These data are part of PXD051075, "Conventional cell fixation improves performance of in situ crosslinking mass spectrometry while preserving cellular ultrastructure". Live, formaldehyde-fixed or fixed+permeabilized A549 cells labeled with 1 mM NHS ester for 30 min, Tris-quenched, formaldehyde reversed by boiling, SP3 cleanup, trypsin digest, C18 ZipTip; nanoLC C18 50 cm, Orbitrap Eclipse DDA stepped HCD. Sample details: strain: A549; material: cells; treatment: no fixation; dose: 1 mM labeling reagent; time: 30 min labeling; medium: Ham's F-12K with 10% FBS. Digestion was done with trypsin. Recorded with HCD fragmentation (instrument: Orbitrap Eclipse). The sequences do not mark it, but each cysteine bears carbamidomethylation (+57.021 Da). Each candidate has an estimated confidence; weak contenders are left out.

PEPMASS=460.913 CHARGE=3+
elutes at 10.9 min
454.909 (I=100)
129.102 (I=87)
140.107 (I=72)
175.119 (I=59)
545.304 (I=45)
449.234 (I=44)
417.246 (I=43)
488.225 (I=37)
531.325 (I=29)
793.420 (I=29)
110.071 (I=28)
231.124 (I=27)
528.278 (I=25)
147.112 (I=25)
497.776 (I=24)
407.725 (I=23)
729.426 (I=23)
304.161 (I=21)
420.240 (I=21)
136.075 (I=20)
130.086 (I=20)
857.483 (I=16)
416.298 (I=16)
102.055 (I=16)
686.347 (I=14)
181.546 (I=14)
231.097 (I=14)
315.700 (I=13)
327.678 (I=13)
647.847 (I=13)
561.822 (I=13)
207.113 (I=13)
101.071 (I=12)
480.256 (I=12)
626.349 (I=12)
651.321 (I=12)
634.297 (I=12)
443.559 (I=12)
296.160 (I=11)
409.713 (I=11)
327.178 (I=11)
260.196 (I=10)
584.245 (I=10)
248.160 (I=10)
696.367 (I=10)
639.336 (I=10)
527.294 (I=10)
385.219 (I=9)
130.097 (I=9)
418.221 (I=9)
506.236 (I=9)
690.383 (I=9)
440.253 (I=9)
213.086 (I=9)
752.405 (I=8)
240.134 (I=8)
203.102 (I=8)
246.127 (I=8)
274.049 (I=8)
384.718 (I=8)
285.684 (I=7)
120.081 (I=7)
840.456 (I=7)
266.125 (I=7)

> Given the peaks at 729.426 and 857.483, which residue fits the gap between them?
The separation is 128.057, consistent with glutamine (Q) at residue mass 128.059.

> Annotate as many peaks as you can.
p-H2O+++ at 454.909; y1+ at 175.119; y4+ at 545.304; y3+ at 417.246; immonium H at 110.071; y4-NH3+ at 528.278; y7++ at 497.776; y5+ at 729.426; y2+ at 304.161; y6-H2O++ at 420.240; y6+ at 857.483; a1+ at 102.055; a2+ at 231.097; y8++ at 561.822; immonium Q at 101.071; y9++ at 626.349; b5-H2O+ at 634.297; b6-H2O++ at 409.713; y4-H2O+ at 527.294; b4-H2O+ at 506.236; y6-NH3+ at 840.456; int. HQ at 266.125

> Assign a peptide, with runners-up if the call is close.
{"EEKHQK[+56.0262]QLER": "90%"}

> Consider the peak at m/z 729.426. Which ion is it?
m/z 729.426 represents y5+, namely the last 5 residues (KQLER), charge 1+.